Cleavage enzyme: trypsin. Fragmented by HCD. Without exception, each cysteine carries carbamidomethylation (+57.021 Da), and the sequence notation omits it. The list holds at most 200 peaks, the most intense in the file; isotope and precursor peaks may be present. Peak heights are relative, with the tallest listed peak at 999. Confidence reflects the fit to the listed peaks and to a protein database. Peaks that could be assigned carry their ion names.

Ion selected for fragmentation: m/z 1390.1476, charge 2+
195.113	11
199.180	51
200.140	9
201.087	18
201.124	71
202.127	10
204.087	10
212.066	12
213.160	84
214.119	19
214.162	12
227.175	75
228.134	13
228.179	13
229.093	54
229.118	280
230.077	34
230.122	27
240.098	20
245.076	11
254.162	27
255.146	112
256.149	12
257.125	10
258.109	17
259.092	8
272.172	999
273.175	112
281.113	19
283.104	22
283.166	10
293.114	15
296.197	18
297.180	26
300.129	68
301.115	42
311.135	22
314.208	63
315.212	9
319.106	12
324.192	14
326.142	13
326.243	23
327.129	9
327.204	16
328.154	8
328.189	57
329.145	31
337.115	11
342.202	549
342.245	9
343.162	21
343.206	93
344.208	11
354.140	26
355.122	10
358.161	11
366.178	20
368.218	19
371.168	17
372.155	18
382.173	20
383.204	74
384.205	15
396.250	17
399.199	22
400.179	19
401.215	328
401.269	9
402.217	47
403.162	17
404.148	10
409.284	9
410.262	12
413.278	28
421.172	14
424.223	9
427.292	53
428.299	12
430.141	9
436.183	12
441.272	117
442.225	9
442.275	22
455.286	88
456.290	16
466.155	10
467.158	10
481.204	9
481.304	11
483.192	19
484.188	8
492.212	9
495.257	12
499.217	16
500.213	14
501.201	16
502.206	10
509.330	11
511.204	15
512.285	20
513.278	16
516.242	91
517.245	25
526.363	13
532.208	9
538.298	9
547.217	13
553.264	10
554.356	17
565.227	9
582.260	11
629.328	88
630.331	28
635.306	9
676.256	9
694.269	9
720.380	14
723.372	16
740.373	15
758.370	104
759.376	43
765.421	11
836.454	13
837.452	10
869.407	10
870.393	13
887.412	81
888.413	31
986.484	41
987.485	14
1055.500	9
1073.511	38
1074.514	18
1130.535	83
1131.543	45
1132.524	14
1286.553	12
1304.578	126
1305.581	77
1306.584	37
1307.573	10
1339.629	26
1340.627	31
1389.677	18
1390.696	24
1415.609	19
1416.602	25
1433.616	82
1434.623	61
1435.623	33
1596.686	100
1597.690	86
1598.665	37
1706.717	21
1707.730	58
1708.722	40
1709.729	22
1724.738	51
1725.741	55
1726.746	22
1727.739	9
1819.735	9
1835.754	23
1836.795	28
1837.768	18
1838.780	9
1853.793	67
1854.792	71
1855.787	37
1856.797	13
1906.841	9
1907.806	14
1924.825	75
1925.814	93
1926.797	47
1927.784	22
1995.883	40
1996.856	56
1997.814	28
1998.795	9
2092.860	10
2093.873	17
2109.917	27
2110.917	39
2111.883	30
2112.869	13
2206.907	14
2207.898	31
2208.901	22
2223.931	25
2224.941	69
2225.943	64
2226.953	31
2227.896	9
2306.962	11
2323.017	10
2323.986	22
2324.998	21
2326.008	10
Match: none found